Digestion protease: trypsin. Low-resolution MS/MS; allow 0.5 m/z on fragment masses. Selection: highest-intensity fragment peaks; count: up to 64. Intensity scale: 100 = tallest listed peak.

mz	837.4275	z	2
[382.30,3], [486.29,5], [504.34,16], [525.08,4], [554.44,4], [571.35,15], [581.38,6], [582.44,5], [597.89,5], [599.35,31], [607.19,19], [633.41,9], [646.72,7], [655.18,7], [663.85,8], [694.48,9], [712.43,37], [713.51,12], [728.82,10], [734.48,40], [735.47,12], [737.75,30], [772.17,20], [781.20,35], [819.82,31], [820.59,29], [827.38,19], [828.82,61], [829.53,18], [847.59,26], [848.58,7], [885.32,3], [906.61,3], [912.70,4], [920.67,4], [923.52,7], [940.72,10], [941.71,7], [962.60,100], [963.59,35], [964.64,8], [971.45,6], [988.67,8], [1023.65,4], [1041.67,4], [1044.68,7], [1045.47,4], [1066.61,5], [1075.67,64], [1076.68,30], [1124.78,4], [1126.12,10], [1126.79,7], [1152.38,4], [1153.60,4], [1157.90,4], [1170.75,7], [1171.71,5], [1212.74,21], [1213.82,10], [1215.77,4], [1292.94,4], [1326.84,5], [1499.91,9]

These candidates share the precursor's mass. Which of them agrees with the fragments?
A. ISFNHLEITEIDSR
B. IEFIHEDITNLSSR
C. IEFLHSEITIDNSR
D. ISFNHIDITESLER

D

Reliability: 99%
Fragment matches:
m/z 504.34: y4+
m/z 633.41: y5+
m/z 734.48: y6+
m/z 847.59: y7+
m/z 962.60: y8+
m/z 1075.67: y9+
m/z 1212.74: y10+
m/z 607.19: y10++
m/z 1326.84: y11+
m/z 663.85: y11++
m/z 737.75: y12++
m/z 781.20: y13++
m/z 599.35: b5+
m/z 712.43: b6+
m/z 827.38: b7+
m/z 940.72: b8+
m/z 1041.67: b9+
m/z 1170.75: b10+
m/z 1499.91: b13+
m/z 486.29: y4-H2O+
m/z 597.89: y10-H2O++
m/z 772.17: y13-H2O++
m/z 581.38: b5-H2O+
m/z 694.48: b6-H2O+
m/z 923.52: b8-NH3+
m/z 1023.65: b9-H2O+
m/z 1153.60: b10-NH3+
m/z 571.35: a5+
m/z 828.82: precursor-H2O++
m/z 713.51: b6+ isotope
m/z 735.47: y6+ isotope
m/z 848.58: y7+ isotope
m/z 941.71: b8+ isotope
m/z 963.59: y8+ isotope
m/z 1076.68: y9+ isotope
m/z 1171.71: b10+ isotope
m/z 1213.82: y10+ isotope